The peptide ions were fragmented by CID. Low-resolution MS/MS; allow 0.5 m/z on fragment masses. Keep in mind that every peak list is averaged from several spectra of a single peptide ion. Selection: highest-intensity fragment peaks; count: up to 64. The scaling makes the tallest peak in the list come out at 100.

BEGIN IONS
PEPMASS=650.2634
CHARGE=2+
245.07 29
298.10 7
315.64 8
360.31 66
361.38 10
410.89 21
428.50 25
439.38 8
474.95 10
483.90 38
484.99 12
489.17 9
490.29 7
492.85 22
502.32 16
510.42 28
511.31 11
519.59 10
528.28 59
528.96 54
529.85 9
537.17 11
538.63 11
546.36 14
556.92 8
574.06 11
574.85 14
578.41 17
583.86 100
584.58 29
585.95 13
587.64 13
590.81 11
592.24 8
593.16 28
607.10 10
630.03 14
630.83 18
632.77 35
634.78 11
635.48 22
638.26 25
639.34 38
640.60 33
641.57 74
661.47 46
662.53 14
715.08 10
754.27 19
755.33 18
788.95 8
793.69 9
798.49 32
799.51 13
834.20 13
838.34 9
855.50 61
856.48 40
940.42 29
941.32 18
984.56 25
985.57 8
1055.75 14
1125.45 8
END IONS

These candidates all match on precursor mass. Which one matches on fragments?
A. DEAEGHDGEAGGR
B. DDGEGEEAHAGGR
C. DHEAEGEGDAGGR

Selected: A, DEAEGHDGEAGGR.

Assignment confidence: 99%
Annotation: 245.07 (b2), 298.10 (b3-H2O), 360.31 (y4), 361.38 (y4 M+1), 428.50 (y9++), 492.85 (y10++), 502.32 (b5), 528.28 (y11++), 546.36 (y6), 639.34 (b6), 641.57 (precursor-H2O++), 661.47 (y7), 662.53 (y7 M+1), 754.27 (b7), 798.49 (y8), 799.51 (y8 M+1), 855.50 (y9), 856.48 (y9 M+1), 940.42 (b9), 941.32 (b9 M+1), 984.56 (y10), 985.57 (y10 M+1), 1125.45 (b12)